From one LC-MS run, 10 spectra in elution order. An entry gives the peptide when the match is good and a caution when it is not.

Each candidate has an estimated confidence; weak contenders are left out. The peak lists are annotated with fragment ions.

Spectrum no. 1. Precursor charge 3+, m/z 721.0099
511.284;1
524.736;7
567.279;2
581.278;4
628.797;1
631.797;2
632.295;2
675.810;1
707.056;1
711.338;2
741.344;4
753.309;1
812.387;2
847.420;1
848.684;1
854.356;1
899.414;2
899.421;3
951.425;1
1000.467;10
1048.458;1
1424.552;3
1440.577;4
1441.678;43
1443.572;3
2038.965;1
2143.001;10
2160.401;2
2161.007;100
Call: unassigned

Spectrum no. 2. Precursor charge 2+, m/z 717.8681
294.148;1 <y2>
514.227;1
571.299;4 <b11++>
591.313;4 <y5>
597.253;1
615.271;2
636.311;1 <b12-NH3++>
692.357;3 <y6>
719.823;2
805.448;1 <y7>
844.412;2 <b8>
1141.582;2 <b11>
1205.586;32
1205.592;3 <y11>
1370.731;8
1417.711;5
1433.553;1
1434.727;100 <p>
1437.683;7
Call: TKPGMDITPTVM(+15.99)K
Chance of being right: 90%
Intensity explained: 67%
Cleavages seen: 5 of 12
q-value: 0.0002
Order not shown by the fragments: T1-K2, P3-D6, P9-V11, M12-K13

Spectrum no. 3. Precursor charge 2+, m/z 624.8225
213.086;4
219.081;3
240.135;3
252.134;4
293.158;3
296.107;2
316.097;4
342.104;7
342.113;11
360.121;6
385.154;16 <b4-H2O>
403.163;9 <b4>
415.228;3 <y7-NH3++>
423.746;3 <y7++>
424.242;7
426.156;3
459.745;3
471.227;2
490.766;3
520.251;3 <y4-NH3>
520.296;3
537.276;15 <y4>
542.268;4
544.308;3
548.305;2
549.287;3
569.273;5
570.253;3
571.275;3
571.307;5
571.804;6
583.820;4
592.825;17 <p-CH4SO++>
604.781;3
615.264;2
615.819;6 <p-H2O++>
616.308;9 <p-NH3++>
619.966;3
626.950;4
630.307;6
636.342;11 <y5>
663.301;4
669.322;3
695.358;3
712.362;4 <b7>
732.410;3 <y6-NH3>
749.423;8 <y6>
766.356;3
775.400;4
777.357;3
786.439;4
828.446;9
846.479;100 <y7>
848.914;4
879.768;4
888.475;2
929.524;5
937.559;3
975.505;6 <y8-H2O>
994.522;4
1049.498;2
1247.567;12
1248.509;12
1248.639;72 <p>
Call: AT(-18.01)TM(+15.99)PLVFQSR
Chance of being right: 20%
Other candidates: ATT(-18.01)M(+15.99)PLVFQSR (prob. 20%)
Same sequence; the site is what is uncertain.

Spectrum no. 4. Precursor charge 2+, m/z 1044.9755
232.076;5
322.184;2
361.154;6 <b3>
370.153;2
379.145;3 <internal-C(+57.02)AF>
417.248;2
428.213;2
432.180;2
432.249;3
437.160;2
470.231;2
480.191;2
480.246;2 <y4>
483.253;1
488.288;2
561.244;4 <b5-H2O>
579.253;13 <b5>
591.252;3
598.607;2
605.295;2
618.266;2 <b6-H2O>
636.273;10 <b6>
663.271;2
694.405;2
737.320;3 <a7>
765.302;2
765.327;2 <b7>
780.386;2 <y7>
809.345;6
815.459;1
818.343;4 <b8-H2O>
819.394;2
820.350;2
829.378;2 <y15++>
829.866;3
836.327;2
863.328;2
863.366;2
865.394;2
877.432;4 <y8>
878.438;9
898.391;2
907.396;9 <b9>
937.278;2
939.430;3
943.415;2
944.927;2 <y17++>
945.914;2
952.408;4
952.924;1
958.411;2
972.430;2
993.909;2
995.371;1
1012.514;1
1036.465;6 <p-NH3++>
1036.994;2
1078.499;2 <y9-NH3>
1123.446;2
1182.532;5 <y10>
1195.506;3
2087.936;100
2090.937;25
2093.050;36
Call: TVC(+57.02)AFGEAASW(+31.99)PTQAM(+15.99)VSK
Chance of being right: 90%
Intensity explained: 23%
Cleavages seen: 10 of 18
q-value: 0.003
Order not shown by the fragments: T1-V2, S10-W11, T13-A15, M16-K19

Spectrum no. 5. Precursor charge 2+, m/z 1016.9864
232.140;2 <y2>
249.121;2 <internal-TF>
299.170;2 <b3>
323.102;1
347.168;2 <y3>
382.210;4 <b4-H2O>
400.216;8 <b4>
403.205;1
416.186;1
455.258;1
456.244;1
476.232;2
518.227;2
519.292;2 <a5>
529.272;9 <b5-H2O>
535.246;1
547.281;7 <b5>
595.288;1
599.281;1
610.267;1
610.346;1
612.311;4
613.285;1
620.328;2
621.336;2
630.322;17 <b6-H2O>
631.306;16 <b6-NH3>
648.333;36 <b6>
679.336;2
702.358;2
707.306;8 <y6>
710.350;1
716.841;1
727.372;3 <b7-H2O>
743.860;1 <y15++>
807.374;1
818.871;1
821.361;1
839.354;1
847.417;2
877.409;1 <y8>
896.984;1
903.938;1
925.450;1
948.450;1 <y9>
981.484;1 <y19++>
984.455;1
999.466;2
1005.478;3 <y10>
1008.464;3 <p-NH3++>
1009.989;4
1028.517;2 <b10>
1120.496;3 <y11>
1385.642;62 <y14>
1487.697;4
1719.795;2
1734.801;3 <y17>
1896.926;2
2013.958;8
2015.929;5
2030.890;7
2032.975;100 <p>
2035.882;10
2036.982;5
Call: ANLTFTPPADGAAVTMQN(+0.98)GR
Chance of being right: 98%
Intensity explained: 77%
Cleavages seen: 12 of 19
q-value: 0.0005
Order not shown by the fragments: N2-L3, P7-A9, A13-V14, T15-Q17, G19-R20

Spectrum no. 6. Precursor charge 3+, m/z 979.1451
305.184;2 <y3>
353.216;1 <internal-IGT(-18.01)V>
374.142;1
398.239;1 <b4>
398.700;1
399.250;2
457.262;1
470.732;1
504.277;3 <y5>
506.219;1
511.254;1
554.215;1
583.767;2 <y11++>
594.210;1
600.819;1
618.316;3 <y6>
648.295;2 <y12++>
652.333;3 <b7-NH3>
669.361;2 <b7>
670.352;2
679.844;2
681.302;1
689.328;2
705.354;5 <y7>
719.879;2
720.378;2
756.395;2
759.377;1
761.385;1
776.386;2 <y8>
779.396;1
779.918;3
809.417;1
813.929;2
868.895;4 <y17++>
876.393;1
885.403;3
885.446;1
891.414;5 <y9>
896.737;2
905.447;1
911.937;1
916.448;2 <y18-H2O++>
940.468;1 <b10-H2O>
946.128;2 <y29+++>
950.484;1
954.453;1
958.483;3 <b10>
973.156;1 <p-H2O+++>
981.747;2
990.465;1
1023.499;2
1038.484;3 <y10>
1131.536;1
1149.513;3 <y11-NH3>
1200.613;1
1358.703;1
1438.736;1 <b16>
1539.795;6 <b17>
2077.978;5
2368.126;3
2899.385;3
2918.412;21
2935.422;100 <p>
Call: VALNGDVTSTAGIGT(-18.01)VTTEQFDASNAQTGK
Chance of being right: 65%
Other candidates: VALNGDVTSTAGIGTVTT(-18.01)EQFDASNAQTGK (prob. 5%); VALNGDVTSTAGIGTVT(-18.01)TEQFDASNAQTGK (prob. 5%)
Same sequence; the site is what is uncertain.

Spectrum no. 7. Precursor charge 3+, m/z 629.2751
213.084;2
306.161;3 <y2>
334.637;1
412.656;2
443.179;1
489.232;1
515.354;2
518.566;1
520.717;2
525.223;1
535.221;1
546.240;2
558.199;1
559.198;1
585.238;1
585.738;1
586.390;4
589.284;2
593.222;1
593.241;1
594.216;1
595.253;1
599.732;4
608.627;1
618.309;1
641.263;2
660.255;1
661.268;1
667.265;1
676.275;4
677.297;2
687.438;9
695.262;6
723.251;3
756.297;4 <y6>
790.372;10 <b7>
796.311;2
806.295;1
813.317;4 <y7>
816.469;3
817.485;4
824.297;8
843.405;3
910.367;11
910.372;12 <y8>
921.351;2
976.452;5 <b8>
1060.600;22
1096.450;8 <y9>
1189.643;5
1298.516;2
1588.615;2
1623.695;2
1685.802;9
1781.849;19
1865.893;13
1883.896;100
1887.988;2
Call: DKDGNFIWPGYGDN(+0.98)MR
Chance of being right: 80%

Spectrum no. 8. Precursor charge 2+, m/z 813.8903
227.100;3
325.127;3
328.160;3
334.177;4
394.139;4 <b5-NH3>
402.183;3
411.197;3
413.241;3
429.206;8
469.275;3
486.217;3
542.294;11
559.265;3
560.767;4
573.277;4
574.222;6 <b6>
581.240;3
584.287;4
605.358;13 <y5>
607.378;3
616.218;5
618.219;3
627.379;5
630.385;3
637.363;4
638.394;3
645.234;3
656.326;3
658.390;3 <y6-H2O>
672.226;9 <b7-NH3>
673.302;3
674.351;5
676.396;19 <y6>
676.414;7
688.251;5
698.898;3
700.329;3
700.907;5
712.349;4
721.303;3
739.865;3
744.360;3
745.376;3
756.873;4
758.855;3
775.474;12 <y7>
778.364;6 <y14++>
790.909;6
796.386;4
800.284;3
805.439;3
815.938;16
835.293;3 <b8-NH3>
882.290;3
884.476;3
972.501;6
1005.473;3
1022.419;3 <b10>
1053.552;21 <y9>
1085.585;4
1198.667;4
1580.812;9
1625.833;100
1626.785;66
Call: AAN(-17.03)GNYDYVAPFTIK
Chance of being right: 20%
Other candidates: AANGN(-17.03)YDYVAPFTIK (prob. 20%)
Same sequence; the site is what is uncertain.

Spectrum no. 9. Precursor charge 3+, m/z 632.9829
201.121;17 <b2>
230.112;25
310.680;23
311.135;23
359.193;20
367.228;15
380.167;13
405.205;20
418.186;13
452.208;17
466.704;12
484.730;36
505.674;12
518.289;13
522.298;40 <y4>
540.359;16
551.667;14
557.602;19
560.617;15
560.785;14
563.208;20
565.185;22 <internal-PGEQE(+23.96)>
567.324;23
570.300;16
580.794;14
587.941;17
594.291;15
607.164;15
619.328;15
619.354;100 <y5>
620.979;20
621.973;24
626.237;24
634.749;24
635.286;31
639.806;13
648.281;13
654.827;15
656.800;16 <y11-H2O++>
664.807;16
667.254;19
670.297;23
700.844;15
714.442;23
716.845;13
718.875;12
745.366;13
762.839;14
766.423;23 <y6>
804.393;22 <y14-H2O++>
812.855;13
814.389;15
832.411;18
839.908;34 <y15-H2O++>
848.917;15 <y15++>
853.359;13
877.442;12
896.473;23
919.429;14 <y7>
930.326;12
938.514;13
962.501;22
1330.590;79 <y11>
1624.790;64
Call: SIAPVVPGEQEFPYAIR with an aluminium ion in place of three protons (+23.958 Da); the site is not settled
Chance of being right: 40%

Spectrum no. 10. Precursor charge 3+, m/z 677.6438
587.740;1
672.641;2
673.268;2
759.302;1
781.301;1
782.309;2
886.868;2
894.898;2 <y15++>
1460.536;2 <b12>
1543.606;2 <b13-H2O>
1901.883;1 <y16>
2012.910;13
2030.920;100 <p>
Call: ELLNEYEFPGDDTPIIK and a calcium ion in place of two protons (+37.947 Da), position not fixed by the fragments
Chance of being right: 40%

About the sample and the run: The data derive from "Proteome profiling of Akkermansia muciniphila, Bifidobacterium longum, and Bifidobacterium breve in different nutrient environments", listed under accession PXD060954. Biological source: Akkermansia muciniphila ATCC BAA-835. The study asks how glycans shape growth and protein expression of Akkermansia muciniphila, Bifidobacterium breve and Bifidobacterium longum in monoculture and pairwise co-culture. Cultures were grown anaerobically for 24 h in BHI base medium alone or with glucose + N-acetylglucosamine, mucin or arabinoxylan, with three biological replicates each, and analysed by label-free proteomics. Sample conditions: strain: ATCC BAA-835; treatment: monoculture; medium: BHI base medium; material: cell pellet; time: 24 h. The protease used was trypsin. The peptides were measured on timsTOF Pro.